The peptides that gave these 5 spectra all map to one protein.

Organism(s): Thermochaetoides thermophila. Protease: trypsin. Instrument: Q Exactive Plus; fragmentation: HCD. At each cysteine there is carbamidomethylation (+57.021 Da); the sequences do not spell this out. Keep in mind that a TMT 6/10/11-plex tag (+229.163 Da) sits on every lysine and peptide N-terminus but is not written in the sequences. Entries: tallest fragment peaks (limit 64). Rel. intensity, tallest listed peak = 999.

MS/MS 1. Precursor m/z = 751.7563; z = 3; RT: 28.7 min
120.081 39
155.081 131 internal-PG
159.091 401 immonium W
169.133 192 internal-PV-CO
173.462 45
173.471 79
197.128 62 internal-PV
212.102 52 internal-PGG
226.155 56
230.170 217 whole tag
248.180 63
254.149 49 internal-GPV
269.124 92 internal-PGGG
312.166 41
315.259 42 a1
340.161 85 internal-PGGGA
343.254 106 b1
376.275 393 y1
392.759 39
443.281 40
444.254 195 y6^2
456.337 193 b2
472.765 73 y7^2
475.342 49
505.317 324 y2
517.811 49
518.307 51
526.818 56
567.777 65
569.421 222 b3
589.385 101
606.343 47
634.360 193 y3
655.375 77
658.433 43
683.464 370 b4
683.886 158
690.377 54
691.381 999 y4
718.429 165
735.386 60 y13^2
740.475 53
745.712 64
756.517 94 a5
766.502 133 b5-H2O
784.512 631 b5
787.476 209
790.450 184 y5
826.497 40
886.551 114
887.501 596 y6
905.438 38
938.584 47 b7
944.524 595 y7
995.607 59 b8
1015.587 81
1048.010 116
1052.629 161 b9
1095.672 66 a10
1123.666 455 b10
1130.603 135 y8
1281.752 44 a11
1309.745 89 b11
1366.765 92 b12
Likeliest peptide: IIINTPGGGAWGPVGEEK, secure, 99%

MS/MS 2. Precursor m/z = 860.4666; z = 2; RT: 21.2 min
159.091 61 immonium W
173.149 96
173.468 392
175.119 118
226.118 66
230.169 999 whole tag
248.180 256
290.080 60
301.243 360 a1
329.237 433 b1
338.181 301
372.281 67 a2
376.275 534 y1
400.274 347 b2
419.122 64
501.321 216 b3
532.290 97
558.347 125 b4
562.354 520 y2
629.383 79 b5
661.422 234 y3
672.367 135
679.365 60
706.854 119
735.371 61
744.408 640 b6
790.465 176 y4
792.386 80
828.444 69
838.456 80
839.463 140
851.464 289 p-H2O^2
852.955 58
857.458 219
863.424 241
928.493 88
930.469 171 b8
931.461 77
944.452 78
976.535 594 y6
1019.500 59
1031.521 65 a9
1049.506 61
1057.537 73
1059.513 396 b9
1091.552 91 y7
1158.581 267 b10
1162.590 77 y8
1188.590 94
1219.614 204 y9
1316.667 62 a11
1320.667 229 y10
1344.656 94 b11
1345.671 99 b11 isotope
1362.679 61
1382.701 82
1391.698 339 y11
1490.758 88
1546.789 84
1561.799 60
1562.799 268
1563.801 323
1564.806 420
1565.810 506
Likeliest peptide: VATGADGEEVWK, secure, 99%
Likely co-fragmented peptide: STNPLDAPEIDYR (2+), giving y1 (175.119); y2 (338.181); b3 (532.290); y6 (792.386); b6 (857.458); y7 (863.424); b7 (928.493); y10 (1188.590); b11 (1382.701)

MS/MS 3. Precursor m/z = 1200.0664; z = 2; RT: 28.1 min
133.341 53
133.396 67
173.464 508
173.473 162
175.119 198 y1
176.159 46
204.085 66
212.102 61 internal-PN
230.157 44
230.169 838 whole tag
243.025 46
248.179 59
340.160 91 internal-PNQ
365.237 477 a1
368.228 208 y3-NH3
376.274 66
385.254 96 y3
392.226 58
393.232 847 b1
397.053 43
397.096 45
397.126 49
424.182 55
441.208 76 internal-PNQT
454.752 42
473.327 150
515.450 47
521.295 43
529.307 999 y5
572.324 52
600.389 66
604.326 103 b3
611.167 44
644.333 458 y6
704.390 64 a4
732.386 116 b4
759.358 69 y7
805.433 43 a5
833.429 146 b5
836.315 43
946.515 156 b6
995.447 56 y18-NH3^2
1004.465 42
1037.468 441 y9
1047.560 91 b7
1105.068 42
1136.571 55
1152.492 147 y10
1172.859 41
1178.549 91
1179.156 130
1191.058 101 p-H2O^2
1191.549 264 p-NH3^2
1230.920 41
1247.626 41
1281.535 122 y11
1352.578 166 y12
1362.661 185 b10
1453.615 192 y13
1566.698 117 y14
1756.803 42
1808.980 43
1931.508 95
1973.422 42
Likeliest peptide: YPNQTLTAEDFMDDGSPIR, secure, 99%

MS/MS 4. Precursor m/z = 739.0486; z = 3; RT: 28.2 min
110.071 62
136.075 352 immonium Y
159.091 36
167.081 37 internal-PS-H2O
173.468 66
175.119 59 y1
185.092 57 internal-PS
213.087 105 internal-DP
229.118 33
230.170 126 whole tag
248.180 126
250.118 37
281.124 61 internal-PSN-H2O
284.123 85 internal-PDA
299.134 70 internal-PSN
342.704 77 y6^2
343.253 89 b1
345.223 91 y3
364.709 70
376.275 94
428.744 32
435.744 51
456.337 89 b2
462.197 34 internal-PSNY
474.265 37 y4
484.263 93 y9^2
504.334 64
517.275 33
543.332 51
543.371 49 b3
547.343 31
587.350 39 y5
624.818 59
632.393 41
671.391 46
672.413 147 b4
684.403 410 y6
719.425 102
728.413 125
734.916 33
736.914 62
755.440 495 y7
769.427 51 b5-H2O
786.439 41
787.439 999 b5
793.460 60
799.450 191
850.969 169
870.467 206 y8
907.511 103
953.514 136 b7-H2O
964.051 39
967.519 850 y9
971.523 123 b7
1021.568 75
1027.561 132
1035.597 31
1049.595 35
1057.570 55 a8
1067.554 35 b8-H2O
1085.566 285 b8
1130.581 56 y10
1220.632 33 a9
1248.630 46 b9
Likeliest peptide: LLSEDPSNYPDAPLEGIR, secure, 99%

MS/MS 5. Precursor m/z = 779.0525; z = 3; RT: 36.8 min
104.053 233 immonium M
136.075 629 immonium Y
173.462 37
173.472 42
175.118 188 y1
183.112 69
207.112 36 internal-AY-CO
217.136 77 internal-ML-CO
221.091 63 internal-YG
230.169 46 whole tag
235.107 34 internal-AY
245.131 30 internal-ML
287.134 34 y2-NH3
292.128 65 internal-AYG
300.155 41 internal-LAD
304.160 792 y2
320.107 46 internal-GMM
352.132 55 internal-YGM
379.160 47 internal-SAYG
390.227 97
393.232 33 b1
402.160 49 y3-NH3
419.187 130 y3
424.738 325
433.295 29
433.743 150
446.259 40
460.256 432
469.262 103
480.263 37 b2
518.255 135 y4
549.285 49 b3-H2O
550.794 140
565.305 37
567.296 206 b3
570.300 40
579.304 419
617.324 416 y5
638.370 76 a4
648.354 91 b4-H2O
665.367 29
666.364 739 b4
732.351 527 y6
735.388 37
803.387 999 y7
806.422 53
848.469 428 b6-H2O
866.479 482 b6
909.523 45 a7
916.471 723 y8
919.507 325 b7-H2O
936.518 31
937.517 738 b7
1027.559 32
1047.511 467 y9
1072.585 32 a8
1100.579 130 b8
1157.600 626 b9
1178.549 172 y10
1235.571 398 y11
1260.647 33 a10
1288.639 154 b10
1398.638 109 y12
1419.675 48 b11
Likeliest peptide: YSSVLSAYGMMLADVVDER, secure, 99%

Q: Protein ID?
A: Putative oxysterol binding protein (CTHT_0051110, G0SDA8, Chaetomium thermophilum).